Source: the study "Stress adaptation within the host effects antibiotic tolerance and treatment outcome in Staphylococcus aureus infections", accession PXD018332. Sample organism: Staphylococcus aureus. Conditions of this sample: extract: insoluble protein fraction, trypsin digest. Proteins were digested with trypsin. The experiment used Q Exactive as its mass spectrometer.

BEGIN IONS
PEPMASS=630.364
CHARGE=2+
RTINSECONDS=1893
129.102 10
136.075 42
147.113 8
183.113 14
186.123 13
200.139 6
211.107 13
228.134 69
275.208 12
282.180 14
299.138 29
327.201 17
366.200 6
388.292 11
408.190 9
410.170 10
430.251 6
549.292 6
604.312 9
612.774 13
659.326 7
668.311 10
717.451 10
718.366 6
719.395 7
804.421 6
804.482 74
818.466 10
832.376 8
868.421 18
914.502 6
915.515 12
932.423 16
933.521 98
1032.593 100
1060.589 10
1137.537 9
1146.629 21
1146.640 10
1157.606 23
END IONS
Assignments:
  129.102 y1-18
  147.113 y1
  200.139 a2
  211.107 b2-17
  228.134 b2
  275.208 y2
  327.201 b3
  388.292 y3
  717.451 y6
  804.482 y7
  915.515 y8-18
  933.521 y8
  1032.593 y9
  1146.640 y10
Peptide call: LNVESSEIIKK (confidence 99%)
Monoisotopic mass: 1258.7133 Da; Intensity explained: 58%; Bonds covered: 8 of 10; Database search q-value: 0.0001; Protein match: Translation initiation factor IF-2 (infB, P65133); Position in protein: 141-151; Organism: Staphylococcus aureus; Order taken from the database: S6-I8